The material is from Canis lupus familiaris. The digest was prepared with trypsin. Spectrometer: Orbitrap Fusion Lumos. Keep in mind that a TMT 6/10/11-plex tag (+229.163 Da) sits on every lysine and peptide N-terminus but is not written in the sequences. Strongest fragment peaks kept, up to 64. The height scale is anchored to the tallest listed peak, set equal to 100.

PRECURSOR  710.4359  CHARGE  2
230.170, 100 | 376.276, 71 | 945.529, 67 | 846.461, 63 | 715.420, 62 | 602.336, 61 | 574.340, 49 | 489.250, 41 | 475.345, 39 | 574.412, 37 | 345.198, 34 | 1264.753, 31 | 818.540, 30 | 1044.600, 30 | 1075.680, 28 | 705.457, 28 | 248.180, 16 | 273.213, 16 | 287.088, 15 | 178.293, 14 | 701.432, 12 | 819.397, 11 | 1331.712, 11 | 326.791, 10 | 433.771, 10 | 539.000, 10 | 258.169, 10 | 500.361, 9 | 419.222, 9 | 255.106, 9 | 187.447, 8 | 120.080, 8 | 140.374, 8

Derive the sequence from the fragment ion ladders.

Precursor m/z 710.4359, charge 2+, neutral mass 1418.857 Da.

The y series is read from the C-terminus and starts from water plus a proton (19.018):
y1 376.276: +357.258 = K(+229.16)
y2 475.345: +99.069 = V
y3 574.412: +99.067 = V
y4 705.457: +131.045 = M
y5 818.540: +113.083 = L/I
y? 1075.680: +257.140 = maybe R + T; order not shown
MH+ - last y ion: 344.18 = D with the terminal +229.16

With a proton (1.007) as the starting point, the b ladder from the N-terminus reads:
b1 345.198: +344.191 = D with the terminal +229.16
b3 489.250: +144.052 = maybe G + S; order not shown
b4 602.336: +113.086 = L/I
b5 715.420: +113.084 = L/I
b6 846.461: +131.041 = M
b7 945.529: +99.068 = V
b8 1044.600: +99.071 = V
From the last b ion up to MH+ less water: 357.25 = K(+229.16)

These steps get as far as D<gap 144.052>LLMVVK, leaving the gaps open. Leu and Ile weigh the same, so both are written L.

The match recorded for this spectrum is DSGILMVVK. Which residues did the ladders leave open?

Gap 144.052 -> SG (144.053)
The peptide's calculated mass is 1418.857 Da.

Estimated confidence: very high
Annotation:
- intact tag, 230.170
- b1, 345.198
- y1, 376.276
- y2, 475.345
- b3, 489.250
- a4, 574.340
- y3, 574.412
- b4, 602.336
- precursor-H2O 2+, 701.432
- y4, 705.457
- b5, 715.420
- y5, 818.540
- b6, 846.461
- b7, 945.529
- b8, 1044.600
- y8, 1075.680